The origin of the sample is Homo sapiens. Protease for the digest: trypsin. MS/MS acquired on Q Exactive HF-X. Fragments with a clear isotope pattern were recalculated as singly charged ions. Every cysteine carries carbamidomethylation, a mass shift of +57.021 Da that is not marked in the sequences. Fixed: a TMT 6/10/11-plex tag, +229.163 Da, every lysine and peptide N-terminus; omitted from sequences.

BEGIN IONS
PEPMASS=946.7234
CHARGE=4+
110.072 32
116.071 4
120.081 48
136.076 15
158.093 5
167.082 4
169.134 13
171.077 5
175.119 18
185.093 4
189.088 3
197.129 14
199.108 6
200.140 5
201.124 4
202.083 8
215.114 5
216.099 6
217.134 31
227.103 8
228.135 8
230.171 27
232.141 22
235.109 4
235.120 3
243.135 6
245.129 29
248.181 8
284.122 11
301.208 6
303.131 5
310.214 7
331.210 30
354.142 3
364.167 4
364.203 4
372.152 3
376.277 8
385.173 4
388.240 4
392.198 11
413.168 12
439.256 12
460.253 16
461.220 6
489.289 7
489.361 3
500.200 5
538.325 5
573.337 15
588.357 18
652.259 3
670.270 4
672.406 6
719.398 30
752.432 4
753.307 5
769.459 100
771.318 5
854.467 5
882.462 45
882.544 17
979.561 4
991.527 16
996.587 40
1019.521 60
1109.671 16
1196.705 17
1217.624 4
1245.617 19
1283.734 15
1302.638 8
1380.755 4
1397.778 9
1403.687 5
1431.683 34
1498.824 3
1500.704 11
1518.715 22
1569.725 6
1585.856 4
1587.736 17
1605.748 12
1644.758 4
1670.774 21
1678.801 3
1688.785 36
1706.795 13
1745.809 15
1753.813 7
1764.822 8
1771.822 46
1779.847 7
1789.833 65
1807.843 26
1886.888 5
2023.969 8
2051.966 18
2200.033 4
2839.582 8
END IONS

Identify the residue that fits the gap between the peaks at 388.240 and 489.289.
The gap amounts to 101.049; the matching residue is threonine (T) at residue mass 101.048.

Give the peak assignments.
175.119 (y1+ +R); 232.141 (y2+ +G); 331.210 (y3+ +V); 460.253 (y4+ +E); 573.337 (y5+ +L); 672.406 (y6+ +V); 769.459 (y7+ +P); 882.544 (y8+ +L); 996.587 (y9+ +N); 1109.671 (y10+ +L); 1196.705 (y11+ +S); 1283.734 (y12+ +S); 1397.778 (y13+ +N); 1498.824 (y14+ +T); 1585.856 (y15+ +S); 301.208 (b1+ +A); 388.240 (b2+ +S); 489.289 (b3+ +T); 588.357 (b4+ +V); 719.398 (b5+ +M); 882.462 (b6+ +Y); 1019.521 (b7+ +H); 1245.617 (b9+ +PE); 1302.638 (b10+ +G); 1431.683 (b11+ +E); 1518.715 (b12+ +S); 1605.748 (b13+ +S); 1706.795 (b14+ +T); 1807.843 (b15+ +T); 2051.966 (b17+ +PF); 158.093 (y1-NH3+); 215.114 (y2-NH3+); 752.432 (y7-NH3+); 979.561 (y9-NH3+); 1380.755 (y13-NH3+); 1500.704 (b12-H2O+); 1587.736 (b13-H2O+); 1688.785 (b14-H2O+); 1789.833 (b15-H2O+); 1886.888 (b16-H2O+); 854.467 (a6+); 991.527 (a7+); 1217.624 (a9+); 1403.687 (a11+); 1678.801 (a14+); 1779.847 (a15+); 2023.969 (a17+); 169.134 (internal PV-CO); 171.077 (internal ST-H2O); 189.088 (internal ST); 197.129 (internal PV); 199.108 (internal TP); 200.140 (internal LN-CO); 201.124 (internal TV); 202.083 (internal NS); 216.099 (internal TN); 217.134 (internal PF-CO); 227.103 (internal PE); 228.135 (internal LN); 235.109 (internal FS); 235.120 (internal HP); 243.135 (internal LE); 245.129 (internal PF); 303.131 (internal STN); 310.214 (internal LPV); 392.198 (internal PFF); 413.168 (internal PEGE); 439.256 (internal PVLE); 500.200 (internal PEGES); 538.325 (internal PVLEV); 110.072 (imm(H)); 120.081 (imm(F)); 136.076 (imm(Y)); 230.171 (tag ion)

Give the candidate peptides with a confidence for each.
ASTVMYHPEGESSTTPFFSTNSSLNLPVLEVGR (near certain)

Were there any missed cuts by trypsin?
It has none.